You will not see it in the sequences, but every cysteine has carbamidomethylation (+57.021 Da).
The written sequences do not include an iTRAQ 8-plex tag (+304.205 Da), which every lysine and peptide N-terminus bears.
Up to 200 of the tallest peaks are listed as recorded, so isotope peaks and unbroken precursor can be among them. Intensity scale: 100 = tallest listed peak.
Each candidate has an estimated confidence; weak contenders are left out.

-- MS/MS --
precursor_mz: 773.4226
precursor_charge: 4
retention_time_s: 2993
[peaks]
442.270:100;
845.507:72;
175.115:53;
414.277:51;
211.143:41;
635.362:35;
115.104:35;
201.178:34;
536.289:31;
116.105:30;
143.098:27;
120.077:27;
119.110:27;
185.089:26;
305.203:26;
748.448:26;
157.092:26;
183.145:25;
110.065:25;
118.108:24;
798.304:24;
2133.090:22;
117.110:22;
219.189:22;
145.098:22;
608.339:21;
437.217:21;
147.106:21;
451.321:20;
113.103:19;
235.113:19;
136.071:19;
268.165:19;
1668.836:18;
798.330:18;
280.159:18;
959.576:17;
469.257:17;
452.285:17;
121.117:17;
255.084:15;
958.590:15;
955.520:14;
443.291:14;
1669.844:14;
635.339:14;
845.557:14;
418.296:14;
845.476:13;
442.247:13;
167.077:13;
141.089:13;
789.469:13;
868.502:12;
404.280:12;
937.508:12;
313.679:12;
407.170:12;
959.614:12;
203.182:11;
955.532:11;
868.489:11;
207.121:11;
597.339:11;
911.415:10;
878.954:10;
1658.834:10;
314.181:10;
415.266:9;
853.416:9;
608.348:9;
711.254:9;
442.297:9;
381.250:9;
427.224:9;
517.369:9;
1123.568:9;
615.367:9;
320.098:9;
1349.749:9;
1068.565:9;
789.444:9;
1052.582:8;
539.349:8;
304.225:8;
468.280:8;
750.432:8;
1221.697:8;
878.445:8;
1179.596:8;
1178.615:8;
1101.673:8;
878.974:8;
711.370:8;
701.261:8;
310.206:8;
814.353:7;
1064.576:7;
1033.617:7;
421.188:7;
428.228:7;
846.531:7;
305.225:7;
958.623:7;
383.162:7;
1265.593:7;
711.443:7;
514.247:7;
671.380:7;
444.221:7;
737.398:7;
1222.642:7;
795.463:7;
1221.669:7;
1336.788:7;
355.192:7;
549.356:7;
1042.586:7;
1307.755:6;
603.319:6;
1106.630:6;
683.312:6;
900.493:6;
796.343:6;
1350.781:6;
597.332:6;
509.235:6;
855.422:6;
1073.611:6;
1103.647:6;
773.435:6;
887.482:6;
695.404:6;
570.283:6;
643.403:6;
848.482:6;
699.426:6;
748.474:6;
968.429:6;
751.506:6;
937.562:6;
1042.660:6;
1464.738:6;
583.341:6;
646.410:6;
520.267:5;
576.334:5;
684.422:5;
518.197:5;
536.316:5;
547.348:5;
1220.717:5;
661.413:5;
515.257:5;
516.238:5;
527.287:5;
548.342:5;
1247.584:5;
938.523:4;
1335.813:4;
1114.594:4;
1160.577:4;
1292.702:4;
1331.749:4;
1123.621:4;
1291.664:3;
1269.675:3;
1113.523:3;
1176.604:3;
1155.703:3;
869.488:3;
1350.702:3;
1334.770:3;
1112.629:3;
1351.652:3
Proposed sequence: HPSIESPLGLPHGDEFDLPLVVFDR - confident
Error: +15.6 ppm
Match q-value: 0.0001
Observed mass: 3089.661 Da
Explained peaks:
ion	m/z
reporter ion	113.103
reporter ion	115.104
reporter ion	116.105
reporter ion	117.110
reporter ion	118.108
reporter ion	119.110
reporter ion	121.117
y1	175.115
int PLG	268.165
b3²⁺	313.679
b3²⁺ M+1	314.181
int PLGL	381.250
int PHGD	407.170
a1	414.277
int PSIE	427.224
y3	437.217
b1	442.270
b6-H2O²⁺	469.257
y4	536.289
b8²⁺	583.341
b3-H2O	608.348
int PLGLPH	615.367
y5	635.362
int PLVVFD	671.380
y6	748.448
y7	845.476
b5	868.489
b5 M+1	869.488
y15²⁺	878.445
y15²⁺ M+1	878.954
b6-H2O	937.508
b6	955.520
y8	958.590
b7	1052.582
y19²⁺	1068.565
y9	1073.611
b18-H2O²⁺	1114.594
b18²⁺	1123.568
y21²⁺	1176.604
y12	1464.738
y14	1658.834
b17	2133.090

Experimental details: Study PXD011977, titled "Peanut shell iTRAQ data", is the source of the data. Sampled organism(s): Arachis hypogaea. Conditions of this sample: run type: fraction series; material: shell; extract: high-pH reversed-phase peptide fraction; itraq channels: mixed treatment conditions. enzyme=trypsin. Measured on TripleTOF 5600.